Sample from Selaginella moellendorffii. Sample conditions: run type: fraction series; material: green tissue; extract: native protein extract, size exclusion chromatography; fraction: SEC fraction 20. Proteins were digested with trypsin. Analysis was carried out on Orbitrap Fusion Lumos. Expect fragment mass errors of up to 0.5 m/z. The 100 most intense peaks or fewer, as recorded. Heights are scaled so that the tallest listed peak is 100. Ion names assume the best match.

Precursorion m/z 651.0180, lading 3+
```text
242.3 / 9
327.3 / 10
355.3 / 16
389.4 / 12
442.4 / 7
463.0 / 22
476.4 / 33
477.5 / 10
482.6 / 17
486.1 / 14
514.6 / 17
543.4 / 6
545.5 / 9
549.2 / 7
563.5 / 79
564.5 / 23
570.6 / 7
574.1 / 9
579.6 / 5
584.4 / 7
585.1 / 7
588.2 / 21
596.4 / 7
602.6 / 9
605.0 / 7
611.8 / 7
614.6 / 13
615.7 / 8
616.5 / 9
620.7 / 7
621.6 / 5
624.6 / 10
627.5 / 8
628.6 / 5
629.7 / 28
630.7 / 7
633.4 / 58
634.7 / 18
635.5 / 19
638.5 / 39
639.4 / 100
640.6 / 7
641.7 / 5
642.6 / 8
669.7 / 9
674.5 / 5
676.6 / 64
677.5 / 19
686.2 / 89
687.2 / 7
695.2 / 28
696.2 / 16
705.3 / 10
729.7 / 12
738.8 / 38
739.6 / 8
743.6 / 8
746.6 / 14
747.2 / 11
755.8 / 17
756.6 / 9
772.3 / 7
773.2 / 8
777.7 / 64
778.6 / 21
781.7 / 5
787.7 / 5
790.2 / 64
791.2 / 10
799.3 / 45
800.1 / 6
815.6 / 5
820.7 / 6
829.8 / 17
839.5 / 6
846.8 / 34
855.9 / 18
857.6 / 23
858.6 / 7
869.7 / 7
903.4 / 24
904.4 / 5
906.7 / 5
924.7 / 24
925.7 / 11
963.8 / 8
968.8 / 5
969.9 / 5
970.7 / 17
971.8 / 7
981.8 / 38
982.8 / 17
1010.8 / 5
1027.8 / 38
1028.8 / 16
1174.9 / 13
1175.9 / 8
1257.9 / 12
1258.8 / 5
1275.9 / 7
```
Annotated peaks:
- 389.4: y3 +IEK
- 476.4: y4 +S
- 563.5: y5 +S
- 676.6: y6 +L
- 777.7: y7 +T
- 924.7: y8 +F
- 463.0: y8^2+
- 981.8: y9 +G
- 605.0: y11^2+ +NL
- 669.7: y12^2+ +E
- 705.3: y13^2+ +A
- 755.8: y14^2+ +T
- 799.3: y15^2+ +S
- 855.9: y16^2+ +L
- 242.3: b3 +AGL
- 355.3: b4 +L
- 442.4: b5 +S
- 543.4: b6 +T
- 614.6: b7 +A
- 743.6: b8 +E
- 857.6: b9 +N
- 970.7: b10 +L
- 486.1: b10^2+
- 1027.8: b11 +G
- 514.6: b11^2+
- 1174.9: b12 +F
- 588.2: b12^2+
- 1275.9: b13 +T
- 638.5: b13^2+
- 695.2: b14^2+ +L
- 738.8: b15^2+ +S
- 545.5: y5-H2O
- 906.7: y8-H2O
- 482.6: y9-H2O^2+
- 746.6: y14-H2O^2+
- 790.2: y15-H2O^2+
- 629.7: b13-H2O^2+
- 686.2: b14-H2O^2+
- 729.7: b15-H2O^2+
- 773.2: b16-H2O^2+
- 829.8: b17-H2O^2+
- 903.4: b18^2+ or y17-H2O^2+
- 477.5: y4 M+1
- 564.5: y5 M+1
- 677.5: y6 M+1
- 778.6: y7 M+1
- 858.6: b9 M+1
- 925.7: y8 M+1
- 971.8: b10 M+1
- 982.8: y9 M+1
- 1028.8: b11 M+1
- 1175.9: b12 M+1
Peptide matches: {"AGLLSTAENLGFTLSSIEK": 0.99}
Elemental formula: C86H143N21O30
Mass error: +0.6 ppm
Intensity explained: 69%
Bond coverage: 14 of 18
Precursor neutral mass: 1950.032 Da
Residues whose order the peaks leave open: A1-L3, I17-K19